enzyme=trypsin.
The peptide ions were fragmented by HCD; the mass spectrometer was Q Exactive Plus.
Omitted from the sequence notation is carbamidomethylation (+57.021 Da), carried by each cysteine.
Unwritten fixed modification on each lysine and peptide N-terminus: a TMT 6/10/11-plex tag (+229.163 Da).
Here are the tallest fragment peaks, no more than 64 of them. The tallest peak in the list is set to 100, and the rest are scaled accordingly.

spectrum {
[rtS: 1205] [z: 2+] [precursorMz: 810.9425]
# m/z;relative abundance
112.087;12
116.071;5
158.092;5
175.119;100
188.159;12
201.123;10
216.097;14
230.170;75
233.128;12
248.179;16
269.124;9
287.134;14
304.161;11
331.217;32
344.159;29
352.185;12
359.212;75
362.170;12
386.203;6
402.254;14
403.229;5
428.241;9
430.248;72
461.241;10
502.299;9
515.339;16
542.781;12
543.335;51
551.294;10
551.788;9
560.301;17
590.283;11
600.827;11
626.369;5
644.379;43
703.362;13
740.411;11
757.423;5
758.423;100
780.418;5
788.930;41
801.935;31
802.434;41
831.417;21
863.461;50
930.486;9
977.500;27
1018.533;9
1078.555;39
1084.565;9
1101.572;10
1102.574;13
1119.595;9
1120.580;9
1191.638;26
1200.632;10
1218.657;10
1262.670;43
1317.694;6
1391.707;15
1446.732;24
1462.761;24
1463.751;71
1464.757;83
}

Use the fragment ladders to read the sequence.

At charge 2+, a precursor m/z of 810.9425 gives a neutral mass of 1619.870 Da.

The y series is read from the C-terminus and starts from water plus a proton (19.018):
y1 175.119: +156.101 = R
y2 304.161: +129.042 = E
y3 403.229: +99.068 = V
y4 502.299: +99.070 = V
y(n) 863.461: +361.162 = unidentified residues
y(n) 977.500: +114.039 = N
y(n) 1078.555: +101.055 = T
y(n) 1191.638: +113.083 = L/I
y(n) 1262.670: +71.032 = A
Subtract the last y ion from the whole peptide (MH+): 358.21 = E with the terminal +229.16

b-ion series, N-terminus onward, starting at 1.007 (a proton):
b1 359.212: +358.205 = E with the terminal +229.16
b2 430.248: +71.036 = A
b3 543.335: +113.087 = L/I
b4 644.379: +101.044 = T
b5 758.423: +114.044 = N
b7 1018.533: +260.110 = a mass that would fit L/I + M(+15.99), or P + Y
b8 1119.595: +101.062 = T
b9 1218.657: +99.062 = V
The whole peptide (MH+ - H2O) lies 384.21 above the last b ion, matching unidentified residues

Sequence with mass gaps: EALTN{260.110}TVVER. L is written for L/I.

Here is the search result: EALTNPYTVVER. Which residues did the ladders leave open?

260.110: PY, 260.116 by calculation
The peptide's calculated mass is 1619.872 Da.

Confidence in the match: near certain
Marked peaks: y1 +R 175.119 | y2 +E 304.161 | y3 +V 403.229 | y4 +V 502.299 | y7 +PYT 863.461 | y8 +N 977.500 | y9 +T 1078.555 | y10 +L 1191.638 | y11 +A 1262.670 | b1 +E 359.212 | b2 +A 430.248 | b3 +L 543.335 | b4 +T 644.379 | b5 +N 758.423 | b7 +PY 1018.533 | b8 +T 1119.595 | b9 +V 1218.657 | y1-NH3 158.092 | y2-NH3 287.134 | y3-NH3 386.203 | b4-H2O 626.369 | b5-H2O 740.411 | b8-H2O 1101.572 | b8-NH3 1102.574 | b9-H2O 1200.632 | a1 331.217 | a2 402.254 | a3 515.339 | precursor-H2O(2+) 801.935 | precursor-NH3(2+) 802.434 | int. TV 201.123 | int. TN 216.097 | int. PYT-H2O 344.159 | int. PYT 362.170 | int. PYTV 461.241 | immonium R-NH3 112.087 | tag ion 230.170